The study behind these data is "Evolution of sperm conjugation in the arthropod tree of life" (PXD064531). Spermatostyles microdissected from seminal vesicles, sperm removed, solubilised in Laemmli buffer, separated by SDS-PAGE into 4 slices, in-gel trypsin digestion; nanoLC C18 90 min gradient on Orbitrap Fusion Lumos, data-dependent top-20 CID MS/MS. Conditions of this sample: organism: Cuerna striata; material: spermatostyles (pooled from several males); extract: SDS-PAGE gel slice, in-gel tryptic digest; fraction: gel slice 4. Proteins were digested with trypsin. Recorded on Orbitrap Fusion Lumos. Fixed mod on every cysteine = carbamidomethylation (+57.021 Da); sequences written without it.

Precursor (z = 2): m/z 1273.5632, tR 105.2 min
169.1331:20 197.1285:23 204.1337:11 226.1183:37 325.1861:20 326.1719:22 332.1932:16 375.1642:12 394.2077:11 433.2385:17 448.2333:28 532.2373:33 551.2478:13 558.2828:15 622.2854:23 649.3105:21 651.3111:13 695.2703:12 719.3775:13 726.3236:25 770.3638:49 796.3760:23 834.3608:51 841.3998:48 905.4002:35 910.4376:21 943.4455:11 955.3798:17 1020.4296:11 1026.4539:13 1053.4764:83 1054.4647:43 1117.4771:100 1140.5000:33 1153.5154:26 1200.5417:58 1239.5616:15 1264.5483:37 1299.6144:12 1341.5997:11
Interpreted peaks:
326.1719  b3
532.2373  int PVYGD
551.2478  y4
558.2828  y5-CH4SO
622.2854  y5
770.3638  y7-CH4SO
834.3608  y7
841.3998  y8-CH4SO
905.4002  y8
1020.4296  y9
1026.4539  a9
1053.4764  y10-CH4SO
1054.4647  b9
1117.4771  y10
1264.5483  y11
1299.6144  y12-CH4SO
Matches: {"DLPVYGDFM(+15.99)EVFPDAPDAM(+15.99)EQK": "90%"}
PTMs: oxidation on M9 and oxidation on M19 | Monoisotopic mass: 2545.1029 Da | Error: +3.5 ppm | Matched intensity: 54% | Measured neutral mass: 2545.112 Da | Residues whose order the peaks leave open: D1-P3, V4-M9, E10-V11, P16-D17, M19-K22